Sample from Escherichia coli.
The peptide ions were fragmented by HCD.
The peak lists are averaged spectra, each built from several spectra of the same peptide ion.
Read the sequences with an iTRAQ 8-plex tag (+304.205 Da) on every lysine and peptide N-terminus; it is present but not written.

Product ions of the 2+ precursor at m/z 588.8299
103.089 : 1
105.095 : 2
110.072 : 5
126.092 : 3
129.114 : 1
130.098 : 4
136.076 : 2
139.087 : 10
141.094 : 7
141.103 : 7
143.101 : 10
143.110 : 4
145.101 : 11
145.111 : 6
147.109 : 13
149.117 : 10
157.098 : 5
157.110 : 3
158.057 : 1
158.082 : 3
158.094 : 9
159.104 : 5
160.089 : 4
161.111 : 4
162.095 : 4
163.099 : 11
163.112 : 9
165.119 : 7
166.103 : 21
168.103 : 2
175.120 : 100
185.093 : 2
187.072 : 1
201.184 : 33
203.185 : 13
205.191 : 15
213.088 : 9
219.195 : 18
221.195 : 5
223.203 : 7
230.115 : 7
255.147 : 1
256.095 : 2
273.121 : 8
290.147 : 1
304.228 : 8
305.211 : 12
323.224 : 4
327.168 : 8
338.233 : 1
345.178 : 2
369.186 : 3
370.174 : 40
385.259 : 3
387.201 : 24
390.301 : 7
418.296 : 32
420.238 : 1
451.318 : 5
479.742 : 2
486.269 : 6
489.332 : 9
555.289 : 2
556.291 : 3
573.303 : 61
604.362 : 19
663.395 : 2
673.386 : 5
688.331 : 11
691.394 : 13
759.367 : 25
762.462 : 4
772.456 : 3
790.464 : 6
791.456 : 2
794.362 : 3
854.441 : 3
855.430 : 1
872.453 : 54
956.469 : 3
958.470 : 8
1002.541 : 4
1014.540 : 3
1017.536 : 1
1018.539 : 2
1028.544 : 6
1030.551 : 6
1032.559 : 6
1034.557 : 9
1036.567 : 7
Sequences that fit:
- LADSVPDR (prob. 99%)
PTMs: only the fixed ones; Theoretical neutral mass: 1175.6453 Da; Bonds covered: 7 of 7; Source protein: Glutathione S-transferase GstA (gstA, P0A9D2); Protein positions: 73-80; Taxon: Escherichia coli
Fragment matches:
129.114	imm R
157.110	y_1-H2O
158.094	y_1-NH3
175.120	y_1
185.093	internal PD-CO
187.072	internal AD
213.088	internal PD
273.121	y_2-NH3
290.147	y_2
305.211	whole tag
369.186	y_3-H2O
370.174	y_3-NH3
387.201	y_3
390.301	a_1
418.296	b_1
486.269	y_4
489.332	b_2
555.289	y_5-H2O
573.303	y_5
604.362	b_3
663.395	a_4
673.386	b_4-H2O
688.331	y_6
691.394	b_4
759.367	y_7
762.462	a_5
772.456	b_5-H2O
790.464	b_5
791.456	b_5 isotope
1002.541	b_7